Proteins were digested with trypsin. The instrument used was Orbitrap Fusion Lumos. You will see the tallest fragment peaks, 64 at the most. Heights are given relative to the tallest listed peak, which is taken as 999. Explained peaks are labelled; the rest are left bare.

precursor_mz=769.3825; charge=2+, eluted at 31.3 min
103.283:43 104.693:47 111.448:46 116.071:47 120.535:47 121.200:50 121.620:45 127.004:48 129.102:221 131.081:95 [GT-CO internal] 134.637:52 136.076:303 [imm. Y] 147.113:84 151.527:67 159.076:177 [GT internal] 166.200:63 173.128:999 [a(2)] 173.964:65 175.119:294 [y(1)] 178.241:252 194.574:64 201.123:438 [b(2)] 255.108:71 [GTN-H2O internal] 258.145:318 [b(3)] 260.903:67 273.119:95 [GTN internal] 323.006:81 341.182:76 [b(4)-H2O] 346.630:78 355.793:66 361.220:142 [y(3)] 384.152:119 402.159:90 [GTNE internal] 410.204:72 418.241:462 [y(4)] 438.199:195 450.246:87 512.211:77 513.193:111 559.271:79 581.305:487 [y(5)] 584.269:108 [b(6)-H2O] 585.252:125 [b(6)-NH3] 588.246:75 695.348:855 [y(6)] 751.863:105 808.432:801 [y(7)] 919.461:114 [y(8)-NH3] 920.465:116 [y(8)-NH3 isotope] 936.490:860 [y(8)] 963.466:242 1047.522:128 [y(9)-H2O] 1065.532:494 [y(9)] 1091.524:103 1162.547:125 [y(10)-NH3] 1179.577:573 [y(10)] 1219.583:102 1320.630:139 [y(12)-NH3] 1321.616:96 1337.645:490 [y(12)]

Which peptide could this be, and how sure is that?
SLGTNEQLNYGSVR (confidence 0.99)